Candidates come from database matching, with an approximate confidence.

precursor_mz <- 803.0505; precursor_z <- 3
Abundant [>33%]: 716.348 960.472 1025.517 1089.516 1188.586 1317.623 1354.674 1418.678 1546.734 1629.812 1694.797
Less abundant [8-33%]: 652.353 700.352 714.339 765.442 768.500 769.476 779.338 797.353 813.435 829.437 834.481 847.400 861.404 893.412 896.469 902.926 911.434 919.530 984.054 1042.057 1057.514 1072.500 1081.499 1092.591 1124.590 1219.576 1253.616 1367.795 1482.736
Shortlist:
#1 TQGGELQFQTEVEMISM[+15.9949]AVHR (fairly confident)
#2 TQGGELQFQTEVEM[+15.9949]ISMAVHR (doubtful)
Localization is not certain.
Modifications: oxidation on M17
Chemical formula: C101H163N29O35S2
Mass error: -0.5 ppm
Cleavages seen: 10 of 20
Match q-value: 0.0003
Neutral mass: 2406.130 Da
Residues whose order the peaks leave open: T1-L6, S16-R21
Labelled peaks, taking the likeliest candidate: y6 = 716.348 | y7 = 829.437 | y8 = 960.472 | y9 = 1089.516 | y10 = 1188.586 | y11 = 1317.623 | y12 = 1418.678 | y13 = 1546.734 | y14^2+ = 847.400 | y15^2+ = 911.434 | b7 = 714.339 | b8 = 861.404 | y6-CH4SO = 652.353 | y9-CH4SO = 1025.517 | y10-CH4SO = 1124.590 | y12-CH4SO = 1354.674 | y13-CH4SO = 1482.736 | y14-CH4SO = 1629.812 | y15-NH3^2+ = 902.926 | b10-H2O = 1072.500

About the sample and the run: The sample was obtained from Solanum tuberosum. Sample conditions: material: recombinant protein (GST-StBPA) in vitro kinase reaction; treatment: MBP-StBAK1 kinase domain. The digestion used trypsin. MS instrument: Q Exactive.